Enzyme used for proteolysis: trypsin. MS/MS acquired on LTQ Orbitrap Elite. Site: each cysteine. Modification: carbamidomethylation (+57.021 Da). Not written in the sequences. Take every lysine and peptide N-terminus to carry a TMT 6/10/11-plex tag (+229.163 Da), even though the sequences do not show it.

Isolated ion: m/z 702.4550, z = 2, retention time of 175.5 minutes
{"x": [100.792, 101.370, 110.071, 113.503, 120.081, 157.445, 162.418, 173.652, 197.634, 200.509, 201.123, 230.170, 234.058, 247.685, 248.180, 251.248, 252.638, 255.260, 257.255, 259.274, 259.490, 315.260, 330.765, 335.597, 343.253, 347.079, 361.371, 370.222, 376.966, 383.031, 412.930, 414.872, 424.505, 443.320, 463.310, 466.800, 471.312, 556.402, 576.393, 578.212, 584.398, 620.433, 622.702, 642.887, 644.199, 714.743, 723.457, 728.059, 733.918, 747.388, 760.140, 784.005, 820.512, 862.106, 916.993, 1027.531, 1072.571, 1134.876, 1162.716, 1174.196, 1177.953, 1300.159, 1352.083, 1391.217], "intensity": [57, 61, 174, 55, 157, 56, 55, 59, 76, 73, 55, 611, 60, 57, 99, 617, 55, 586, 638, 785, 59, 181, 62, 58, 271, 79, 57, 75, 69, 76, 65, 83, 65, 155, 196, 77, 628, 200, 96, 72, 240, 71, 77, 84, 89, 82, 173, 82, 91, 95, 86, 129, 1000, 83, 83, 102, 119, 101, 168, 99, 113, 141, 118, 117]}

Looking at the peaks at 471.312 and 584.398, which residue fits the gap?
Gap of 113.086 observed, consistent with residue mass 113.084 for leucine or isoleucine (L/I).

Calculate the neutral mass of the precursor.
1402.895 Da. Working: subtract the proton mass 1.00728 from the m/z, then multiply by 2.

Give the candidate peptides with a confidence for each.
IQIPFISK
Assignment confidence: confident
Close rivals: none

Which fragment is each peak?
463.31	y2 +SK
576.39	y3 +I
723.46	y4 +F
820.51	y5 +P
343.25	b1 +I
471.31	b2 +Q
584.40	b3 +I
315.26	a1
443.32	a2
556.40	a3
120.08	imm. F
230.17	whole tag

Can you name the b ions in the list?
b1, b2 and b3.

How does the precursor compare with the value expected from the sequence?
m/z calculated: 702.4550. Resulting error: +0.1 ppm.

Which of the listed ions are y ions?
y2, y3, y4 and y5.

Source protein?
COP9 signalosome complex subunit 2 (MGAL_10B030826, A0A8B6E2A8), residues 352 to 359.